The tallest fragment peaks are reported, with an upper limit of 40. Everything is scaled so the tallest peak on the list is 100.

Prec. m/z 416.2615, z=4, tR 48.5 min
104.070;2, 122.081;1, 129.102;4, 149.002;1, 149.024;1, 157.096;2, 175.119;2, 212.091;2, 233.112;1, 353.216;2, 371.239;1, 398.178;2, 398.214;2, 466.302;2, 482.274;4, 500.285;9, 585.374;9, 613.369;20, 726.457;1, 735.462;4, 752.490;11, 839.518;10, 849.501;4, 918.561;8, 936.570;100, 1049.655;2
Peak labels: {"y_1 +R": 175.12, "y_3 +PV": 371.24, "y_6 +PKR": 752.49, "y_7 +S": 839.52, "y_8 +P": 936.57, "y_9 +I": 1049.66, "b_3 +[Gln->pyro-Glu]-QLK": 353.22, "b_4 +F": 500.29, "b_5 +I": 613.37, "b_6 +I": 726.46, "y_6-NH3": 735.46, "y_8-H2O": 918.56, "b_4-H2O": 482.27, "a_5": 585.37}
Hits:
1) [Gln->pyro-Glu]-QLKFIIPSPKRPVR [confident, 99%]
Modifications: cyclisation to pyroglutamate on the N-terminus | Elemental formula: C79H132N22O17 | Matched intensity: 88% | Protein: Apolipoprotein B (APOB, E1BNR0) | Position in protein: 918-931 | Organism: Bos taurus

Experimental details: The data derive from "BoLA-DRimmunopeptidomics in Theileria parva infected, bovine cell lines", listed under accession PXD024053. This one is from Bos taurus. The spectra come from peptides that were not subjected to protease digestion.